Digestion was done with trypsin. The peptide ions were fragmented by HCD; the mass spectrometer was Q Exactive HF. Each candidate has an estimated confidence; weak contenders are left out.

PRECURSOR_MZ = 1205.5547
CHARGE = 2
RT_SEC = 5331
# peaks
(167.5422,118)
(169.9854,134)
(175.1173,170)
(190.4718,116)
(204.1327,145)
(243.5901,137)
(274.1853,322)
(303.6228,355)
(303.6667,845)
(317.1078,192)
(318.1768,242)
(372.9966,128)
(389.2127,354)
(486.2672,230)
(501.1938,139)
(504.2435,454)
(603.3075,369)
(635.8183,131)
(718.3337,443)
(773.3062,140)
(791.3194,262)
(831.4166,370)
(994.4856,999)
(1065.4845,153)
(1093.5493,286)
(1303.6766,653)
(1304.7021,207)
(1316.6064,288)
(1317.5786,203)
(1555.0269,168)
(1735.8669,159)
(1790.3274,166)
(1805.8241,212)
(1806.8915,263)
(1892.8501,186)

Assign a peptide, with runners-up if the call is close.
GSGDPSSSSSSGNPLVYLDVDANGK
Match confidence: very strong, 99%

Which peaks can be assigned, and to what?
ion	m/z
y2	204.13
y3	318.18
y4	389.21
y5	504.24
y6	603.31
y7	718.33
y8	831.42
y9	994.49
y10	1093.55
y12	1303.68
y17	1735.87
b4	317.11
b6	501.19
y18-NH3	1805.82

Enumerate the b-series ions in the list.
b4 and b6.

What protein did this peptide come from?
Peptidyl-prolyl cis-trans isomerase F, mitochondrial (PPIF, P30405, Homo sapiens), residues 33 to 57.

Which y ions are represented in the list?
y2, y3, y4, y5, y6, y7, y8, y9, y10, y12 and y17.

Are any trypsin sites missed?
Count: 0.